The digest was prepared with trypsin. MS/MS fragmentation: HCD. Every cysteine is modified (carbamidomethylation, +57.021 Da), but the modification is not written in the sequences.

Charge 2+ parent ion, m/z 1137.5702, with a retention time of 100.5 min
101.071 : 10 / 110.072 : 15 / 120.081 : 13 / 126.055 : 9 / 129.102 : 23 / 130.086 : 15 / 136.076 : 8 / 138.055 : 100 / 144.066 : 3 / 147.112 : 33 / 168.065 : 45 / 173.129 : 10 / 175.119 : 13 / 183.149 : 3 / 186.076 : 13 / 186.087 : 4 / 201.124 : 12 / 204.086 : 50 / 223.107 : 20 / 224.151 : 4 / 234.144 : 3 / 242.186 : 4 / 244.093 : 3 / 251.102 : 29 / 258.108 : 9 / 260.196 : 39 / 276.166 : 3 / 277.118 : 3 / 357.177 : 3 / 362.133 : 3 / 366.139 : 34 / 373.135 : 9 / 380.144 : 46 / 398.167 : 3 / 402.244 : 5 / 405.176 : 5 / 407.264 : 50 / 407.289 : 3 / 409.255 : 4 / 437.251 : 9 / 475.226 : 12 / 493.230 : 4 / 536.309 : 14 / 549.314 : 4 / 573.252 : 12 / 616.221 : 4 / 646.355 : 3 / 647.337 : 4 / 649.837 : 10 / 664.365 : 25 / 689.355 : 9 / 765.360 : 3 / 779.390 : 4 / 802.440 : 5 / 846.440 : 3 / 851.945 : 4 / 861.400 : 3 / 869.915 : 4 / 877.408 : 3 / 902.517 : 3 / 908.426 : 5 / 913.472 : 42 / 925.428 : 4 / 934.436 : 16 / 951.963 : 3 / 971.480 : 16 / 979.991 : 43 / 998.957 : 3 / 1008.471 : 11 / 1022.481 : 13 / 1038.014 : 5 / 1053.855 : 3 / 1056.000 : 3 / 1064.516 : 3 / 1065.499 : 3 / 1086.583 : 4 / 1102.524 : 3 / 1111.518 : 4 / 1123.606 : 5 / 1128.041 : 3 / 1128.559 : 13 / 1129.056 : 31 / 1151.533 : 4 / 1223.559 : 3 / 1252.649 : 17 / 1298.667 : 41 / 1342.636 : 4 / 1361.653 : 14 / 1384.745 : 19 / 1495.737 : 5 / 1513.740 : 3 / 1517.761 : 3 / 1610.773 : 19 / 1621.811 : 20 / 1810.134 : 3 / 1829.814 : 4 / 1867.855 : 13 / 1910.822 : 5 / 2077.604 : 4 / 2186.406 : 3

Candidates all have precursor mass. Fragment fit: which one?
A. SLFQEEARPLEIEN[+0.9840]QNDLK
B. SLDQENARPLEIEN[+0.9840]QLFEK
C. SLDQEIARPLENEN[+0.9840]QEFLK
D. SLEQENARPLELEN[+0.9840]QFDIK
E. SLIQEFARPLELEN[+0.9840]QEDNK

C
Matches (b and y ions) = 5 for A, 12 for B, 23 for C, 4 for D and 3 for E.

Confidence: 99%
Peak labels:
101.071,Q immonium
120.081,F immonium
129.102,y1-H2O
130.086,y1-NH3
147.112,y1
173.129,a2
201.124,b2
242.186,y2-H2O
244.093,internal DQ
258.108,internal QE
260.196,y2
277.118,internal EF
357.177,internal LDQ
373.135,internal DQE
405.176,internal QEF
407.264,y3
536.309,y4
573.252,b5
646.355,y5-H2O
647.337,y5-NH3
664.365,y5
779.390,y6
861.400,b15-NH3++
869.915,b15++
908.426,y7
913.472,b8
925.428,b16-H2O++
934.436,b16++
971.480,y16-NH3++
979.991,y16++
998.957,b17-H2O++
1022.481,y8
1056.000,b18-NH3++
1064.516,b18++
1123.606,b10
1128.559,precursor-H2O++
1129.056,precursor-NH3++
1151.533,y9
1252.649,b11
1361.653,y11
1495.737,b13
1517.761,y12
1610.773,b14
1867.855,b16